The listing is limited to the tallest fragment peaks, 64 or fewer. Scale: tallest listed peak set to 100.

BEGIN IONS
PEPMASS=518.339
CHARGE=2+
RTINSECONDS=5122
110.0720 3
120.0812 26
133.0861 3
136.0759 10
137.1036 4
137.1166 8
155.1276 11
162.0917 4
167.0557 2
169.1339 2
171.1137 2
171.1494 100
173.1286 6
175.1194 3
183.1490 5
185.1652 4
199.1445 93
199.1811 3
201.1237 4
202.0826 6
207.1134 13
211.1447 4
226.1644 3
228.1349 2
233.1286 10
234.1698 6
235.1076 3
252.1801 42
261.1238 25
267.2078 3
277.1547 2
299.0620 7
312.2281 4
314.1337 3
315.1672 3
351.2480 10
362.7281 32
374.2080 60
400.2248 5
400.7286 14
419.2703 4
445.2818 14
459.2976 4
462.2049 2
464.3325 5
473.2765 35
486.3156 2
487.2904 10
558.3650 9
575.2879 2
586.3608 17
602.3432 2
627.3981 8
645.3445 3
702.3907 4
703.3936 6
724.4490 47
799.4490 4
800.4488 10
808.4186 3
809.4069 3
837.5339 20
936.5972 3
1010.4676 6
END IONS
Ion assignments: {"155.1276": "y1", "252.1801": "y2", "351.2480": "y3", "464.3325": "y4", "627.3981": "y5", "724.4490": "y6", "362.7281": "y6++", "837.5339": "y7", "419.2703": "y7++", "936.5972": "y8", "199.1445": "b2", "312.2281": "b3", "137.1166": "y1-H2O", "234.1698": "y2-H2O", "171.1494": "a2", "183.1490": "internal LP-CO", "211.1447": "internal LP", "233.1286": "internal PY-CO", "261.1238": "internal PY", "277.1547": "internal YL", "374.2080": "internal LPY", "473.2765": "internal VLPY", "487.2904": "internal LPYL", "136.0759": "Imm-Y"}
Proposed peptide: VVLPYLVPK[Label:13C(6)15N(2)]
P(correct): 0.99
Modified residues: a heavy SILAC label on K9; Bond coverage: 8 of 8; From protein: Stalled ribosome sensor GCN1 (GCN1, Q92616); Protein's organism: Homo sapiens; Neutral mass: 1034.663 Da; Order not shown by the fragments: none

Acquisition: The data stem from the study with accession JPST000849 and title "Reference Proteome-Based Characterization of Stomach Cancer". Sample: Homo sapiens. Experimental condition: strain: SNU-1; material: cells; health: stomach cancer; fraction: fraction 7. Protease: trypsin. MS instrument: Q Exactive | fragmentation: HCD.